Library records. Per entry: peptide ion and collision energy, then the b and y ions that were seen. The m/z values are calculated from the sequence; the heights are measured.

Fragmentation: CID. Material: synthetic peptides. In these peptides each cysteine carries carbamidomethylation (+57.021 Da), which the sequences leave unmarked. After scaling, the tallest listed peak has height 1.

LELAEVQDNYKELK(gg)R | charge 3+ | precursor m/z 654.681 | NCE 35
243.134 (0.220)[b2] 356.218 (0.080)[b3] 394.243 (0.020)[y5²⁺]
417.257 (0.010)[y2] 427.255 (0.030)[b4] 530.341 (0.010)[y3]
532.796 (0.050)[y7²⁺] 556.298 (0.040)[b5] 590.309 (0.040)[y8²⁺]
703.873 (0.320)[y10²⁺] 768.394 (0.300)[y11²⁺] 783.425 (0.010)[b7]
803.913 (0.790)[y12²⁺] 860.455 (1.000)[y13²⁺] 924.976 (0.060)[y14²⁺]

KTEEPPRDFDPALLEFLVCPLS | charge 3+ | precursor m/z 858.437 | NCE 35
316.187 (0.080)[y3] 476.217 (0.130)[y4] 477.238 (0.040)[b8²⁺]
488.235 (0.020)[b4] 575.286 (0.020)[y5] 585.288 (0.020)[b5]
608.286 (0.090)[b10²⁺] 656.812 (0.030)[b11²⁺] 682.341 (0.020)[b6]
688.370 (0.040)[y6] 692.331 (0.040)[b12²⁺] 748.873 (0.100)[b13²⁺]
805.415 (0.270)[b14²⁺] 835.438 (0.060)[y7] 838.442 (0.020)[b7]
869.936 (0.020)[b15²⁺] 943.470 (0.140)[b16²⁺] 953.469 (0.010)[b8]
964.481 (0.040)[y8] 1000.012 (0.220)[b17²⁺] 1043.537 (0.030)[y18²⁺]
1049.546 (0.790)[b18²⁺] 1077.565 (0.030)[y9] 1100.537 (0.010)[b9]
1108.059 (0.020)[y19²⁺] 1129.562 (1.000)[b19²⁺] 1178.088 (0.060)[b20²⁺]
1190.649 (0.020)[y10] 1215.564 (0.020)[b10] 1223.104 (0.010)[y21²⁺]
1234.630 (0.010)[b21²⁺] 1358.739 (0.020)[y12]

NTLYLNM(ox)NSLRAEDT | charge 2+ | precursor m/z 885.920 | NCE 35
329.182 (0.080)[b3] 364.135 (0.020)[y3] 435.172 (0.060)[y4]
492.245 (0.090)[b4] 526.737 (0.010)[y9²⁺] 583.759 (0.010)[y10²⁺]
591.273 (0.310)[y5] 605.329 (0.090)[b5] 640.301 (0.040)[y11²⁺]
668.838 (0.210)[b11²⁺] 704.357 (0.370)[y6] 719.372 (0.070)[b6]
721.833 (0.080)[y12²⁺] 768.877 (0.620)[b13²⁺] 778.375 (0.210)[y13²⁺]
791.389 (0.090)[y7] 826.391 (1.000)[b14²⁺] 828.898 (0.070)[y14²⁺]
866.408 (0.070)[b7] 905.432 (0.090)[y8] 980.451 (0.040)[b8]
1052.468 (0.100)[y9] 1067.483 (0.060)[b9] 1166.511 (0.360)[y10]
1180.567 (0.120)[b10] 1279.595 (0.230)[y11] 1336.668 (0.320)[b11]
1407.705 (0.120)[b12] 1442.658 (0.200)[y12] 1536.748 (0.050)[b13]
1555.742 (0.020)[y13]

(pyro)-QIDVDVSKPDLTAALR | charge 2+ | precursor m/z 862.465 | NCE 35
340.150 (0.060)[b3] 359.240 (0.020)[y3] 430.277 (0.040)[y4]
439.219 (0.230)[b4] 531.325 (0.060)[y5] 554.246 (0.370)[b5]
585.846 (0.130)[y11²⁺] 643.359 (0.060)[y12²⁺] 644.409 (1.000)[y6]
653.314 (0.080)[b6] 683.348 (0.020)[b13²⁺] 692.893 (0.150)[y13²⁺]
740.346 (0.080)[b7] 750.407 (0.060)[y14²⁺] 759.436 (0.050)[y7]
856.489 (0.030)[y8] 984.584 (0.230)[y9] 1071.616 (0.570)[y10]
1080.521 (0.090)[b10] 1170.684 (0.080)[y11] 1285.711 (0.090)[y12]

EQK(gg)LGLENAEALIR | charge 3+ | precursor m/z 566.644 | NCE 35
175.119 (0.080)[y1] 201.147 (0.010)[y3²⁺] 258.108 (0.020)[b2]
288.203 (0.240)[y2] 301.187 (0.020)[y5²⁺] 336.706 (0.040)[y6²⁺]
392.222 (0.020)[b6²⁺] 393.727 (0.140)[y7²⁺] 401.287 (0.390)[y3]
456.743 (0.050)[b7²⁺] 458.248 (0.120)[y8²⁺] 472.324 (0.800)[y4]
500.246 (0.040)[b3] 513.764 (0.050)[b8²⁺] 514.790 (0.070)[y9²⁺]
543.301 (0.170)[y10²⁺] 549.283 (0.280)[b9²⁺] 599.843 (0.130)[y11²⁺]
601.367 (1.000)[y5] 613.330 (0.120)[b4] 649.323 (0.050)[b11²⁺]
670.352 (0.010)[b5] 672.404 (0.300)[y6] 705.865 (0.040)[b12²⁺]
720.912 (0.300)[y12²⁺] 762.407 (0.060)[b13²⁺] 783.436 (0.050)[b6]
784.941 (0.020)[y13²⁺] 786.447 (0.360)[y7] 912.479 (0.040)[b7]
915.489 (0.080)[y8]